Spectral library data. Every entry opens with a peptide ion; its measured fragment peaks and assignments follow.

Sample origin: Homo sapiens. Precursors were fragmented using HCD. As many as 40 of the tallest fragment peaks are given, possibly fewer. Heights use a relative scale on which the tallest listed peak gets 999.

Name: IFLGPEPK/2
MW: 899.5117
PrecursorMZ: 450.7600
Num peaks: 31
120.081 342 F immonium
129.102 43 y1-H2O
130.086 11 y1-NH3
136.076 27
147.113 18 y1
157.134 13
171.113 16 LG internal
175.119 16
199.108 13 PE-CO internal
226.155 84 y2-H2O
227.103 43 PE internal
233.165 865 a2
244.166 276 y2
261.160 419 b2
284.124 20 GPE internal
303.215 25
318.182 11 FLG internal
329.222 12
351.203 11
355.197 17 y3-H2O
369.214 19
374.245 18 b3
397.208 62 LGPE internal
470.261 100 y4
504.280 11
509.273 14 y5-H2O
527.283 387 y5
588.349 10
622.359 18 y6-H2O
640.367 999 y6
787.435 221 y7
Estimated probability: 0.90